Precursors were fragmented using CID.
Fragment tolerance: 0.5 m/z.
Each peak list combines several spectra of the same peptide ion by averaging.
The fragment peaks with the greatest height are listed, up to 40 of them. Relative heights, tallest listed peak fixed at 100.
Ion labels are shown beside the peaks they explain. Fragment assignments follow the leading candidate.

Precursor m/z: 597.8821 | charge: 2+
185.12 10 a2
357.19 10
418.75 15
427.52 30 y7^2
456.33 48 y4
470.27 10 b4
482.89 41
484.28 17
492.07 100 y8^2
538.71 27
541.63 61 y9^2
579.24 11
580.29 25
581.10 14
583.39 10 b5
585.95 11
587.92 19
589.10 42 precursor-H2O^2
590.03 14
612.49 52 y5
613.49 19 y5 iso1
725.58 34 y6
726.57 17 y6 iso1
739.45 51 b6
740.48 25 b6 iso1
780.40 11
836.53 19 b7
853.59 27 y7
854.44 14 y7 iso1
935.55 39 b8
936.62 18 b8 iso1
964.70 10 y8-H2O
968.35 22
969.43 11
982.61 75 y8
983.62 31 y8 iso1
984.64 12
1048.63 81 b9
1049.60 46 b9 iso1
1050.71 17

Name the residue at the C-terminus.
Lysine, i.e. K.

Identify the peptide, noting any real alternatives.
  IVEQIRPVIK, 0.99

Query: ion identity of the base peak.
You are looking at y8^2 at m/z 492.07, which corresponds to the last 8 residues (EQIRPVIK), charge 2+.

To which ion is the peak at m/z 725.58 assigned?
Identity of m/z 725.58: y6 - the last 6 residues (IRPVIK), charge 1+.